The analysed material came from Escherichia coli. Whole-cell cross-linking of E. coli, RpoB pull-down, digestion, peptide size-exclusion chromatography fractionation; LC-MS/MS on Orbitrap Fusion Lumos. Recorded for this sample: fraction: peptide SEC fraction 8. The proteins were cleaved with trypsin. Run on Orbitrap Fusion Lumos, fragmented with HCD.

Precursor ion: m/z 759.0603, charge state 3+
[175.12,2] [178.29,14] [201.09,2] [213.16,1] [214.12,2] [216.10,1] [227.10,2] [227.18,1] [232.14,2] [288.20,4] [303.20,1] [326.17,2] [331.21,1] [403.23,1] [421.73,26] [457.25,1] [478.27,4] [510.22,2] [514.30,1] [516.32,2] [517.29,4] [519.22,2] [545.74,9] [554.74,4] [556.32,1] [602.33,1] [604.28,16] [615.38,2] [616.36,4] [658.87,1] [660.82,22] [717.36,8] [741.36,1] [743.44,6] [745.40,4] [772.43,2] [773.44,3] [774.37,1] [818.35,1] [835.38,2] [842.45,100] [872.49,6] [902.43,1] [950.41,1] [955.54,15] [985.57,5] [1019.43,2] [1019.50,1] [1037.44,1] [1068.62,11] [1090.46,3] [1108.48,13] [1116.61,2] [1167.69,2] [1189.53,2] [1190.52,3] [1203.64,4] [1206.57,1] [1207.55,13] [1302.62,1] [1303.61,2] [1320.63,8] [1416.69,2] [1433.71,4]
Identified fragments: y1 (175.12); y2 (232.14); y3 (331.21); y4 (517.29); y5 (616.36); y6 (745.40); y7 (842.45); y7++ (421.73); y8 (955.54); y8++ (478.27); y9 (1068.62); y10 (1167.69); b2 (214.12); b7 (835.38); b8 (950.41); b9 (1037.44); b10 (1108.48); b11 (1207.55); b12 (1320.63); b13 (1433.71); b7-NH3 (818.35); b9-H2O (1019.43); b10-H2O (1090.46); b11-H2O (1189.53); b11-NH3 (1190.52); b12-H2O (1302.62); b12-NH3 (1303.61); b13-NH3 (1416.69); VL internal (213.16); PE internal (227.10); LL internal (227.18); PEV internal (326.17)
First choice: VNSFC(+57.02)NIDSAVLLPEVWVGR
Conf.: high
Chemical formula: C102H159N27O30S
Theoretical neutral mass: 2274.1467 Da
Error: +5.4 ppm
Bond coverage: 14 of 19
Order not fixed by the main ion series: V1-N2, S3-I7